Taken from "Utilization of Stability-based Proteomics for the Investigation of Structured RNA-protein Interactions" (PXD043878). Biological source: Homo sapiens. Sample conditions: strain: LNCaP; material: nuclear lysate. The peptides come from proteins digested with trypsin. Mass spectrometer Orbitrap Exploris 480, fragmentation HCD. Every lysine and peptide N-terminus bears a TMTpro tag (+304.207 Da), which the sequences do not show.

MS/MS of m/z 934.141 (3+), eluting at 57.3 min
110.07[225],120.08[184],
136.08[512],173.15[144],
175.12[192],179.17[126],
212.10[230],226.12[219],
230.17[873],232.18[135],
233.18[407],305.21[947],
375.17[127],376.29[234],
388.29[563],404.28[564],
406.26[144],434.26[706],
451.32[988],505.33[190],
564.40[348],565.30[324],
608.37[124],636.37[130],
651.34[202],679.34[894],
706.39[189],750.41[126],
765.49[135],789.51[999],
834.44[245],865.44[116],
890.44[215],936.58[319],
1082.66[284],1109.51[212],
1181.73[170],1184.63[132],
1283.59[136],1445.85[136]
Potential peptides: {"VTMNDEDMDTYVFAVGTRK": "99%"}
Modified residues: only the fixed ones
Calculated monoisotopic mass: 2799.4068 Da
Matched intensity: 38%
Protein match: PAT complex subunit CCDC47 (CCDC47, Q96A33)
Location: 249-267
Species: Homo sapiens
Residues whose order the peaks leave open: E6-D7, M8-D9, T10-Y11, F13-V15, G16-R18
Annotated peaks:
ion	m/z
y1+	451.32
y4+	765.49
y7+	1082.66
y8+	1181.73
y10+	1445.85
b1+	404.28
b2+	505.33
b3+	636.37
b4+	750.41
b5+	865.44
b7+	1109.51
a1+	376.29
a3+	608.37
imm(F)	120.08
imm(Y)	136.08
whole tag	305.21